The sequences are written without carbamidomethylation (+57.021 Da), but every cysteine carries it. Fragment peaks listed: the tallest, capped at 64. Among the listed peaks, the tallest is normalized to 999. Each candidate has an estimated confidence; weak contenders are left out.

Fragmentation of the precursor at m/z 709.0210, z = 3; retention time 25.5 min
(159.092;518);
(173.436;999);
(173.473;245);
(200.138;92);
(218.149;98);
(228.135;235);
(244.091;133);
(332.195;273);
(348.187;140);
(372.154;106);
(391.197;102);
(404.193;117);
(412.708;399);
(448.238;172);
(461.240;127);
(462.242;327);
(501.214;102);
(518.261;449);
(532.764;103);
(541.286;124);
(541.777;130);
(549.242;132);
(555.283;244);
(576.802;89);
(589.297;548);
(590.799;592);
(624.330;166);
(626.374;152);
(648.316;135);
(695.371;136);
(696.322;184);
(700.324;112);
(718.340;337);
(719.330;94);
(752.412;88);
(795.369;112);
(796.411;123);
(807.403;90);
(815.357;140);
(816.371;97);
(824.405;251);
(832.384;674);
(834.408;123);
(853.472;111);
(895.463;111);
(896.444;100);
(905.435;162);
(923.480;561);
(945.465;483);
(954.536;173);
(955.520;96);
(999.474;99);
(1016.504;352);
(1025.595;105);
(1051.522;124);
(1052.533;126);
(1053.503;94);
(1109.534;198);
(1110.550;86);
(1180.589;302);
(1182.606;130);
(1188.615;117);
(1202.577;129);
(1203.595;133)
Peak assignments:
218.149	y2 +AK
332.195	y3 +N
461.240	y4 +E
518.261	y5 +G
589.297	y6 +A
718.340	y7 +E
832.384	y8 +N
945.465	y9 +L
1016.504	y10 +A
1202.577	y11 +W
624.330	b6
695.371	b7 +A
348.187	b7^2
824.405	b8 +E
412.708	b8^2
923.480	b9 +V
462.242	b9^2
555.283	b10^2 +W
1180.589	b11 +A
590.799	b11^2
200.138	y2-H2O
700.324	y7-H2O
815.357	y8-NH3
999.474	y10-NH3
404.193	b8-NH3^2
796.411	a8
228.135	int(LN)
372.154	int(NEAG)
159.092	imm W
Suggested sequence: KFGGPHAEVWALNEAGENAK
Assignment confidence: almost certain
Close rivals: -
Error: +1.1 ppm
Explained intensity: 61%
Bonds covered: 13 of 19
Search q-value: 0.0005
From protein: Riboflavin biosynthesis protein RibD (ribD, D5RAX3)
Taxon: Fusobacterium nucleatum
Stretches of unproven order: K1-H6, A19-K20

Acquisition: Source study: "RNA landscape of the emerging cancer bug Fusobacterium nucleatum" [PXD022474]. The sample was prepared from Fusobacterium nucleatum subsp. nucleatum ATCC 23726. Recorded for this sample: strain: ATCC 23726. Cleavage enzyme: trypsin. Run on Orbitrap Fusion, fragmented with HCD.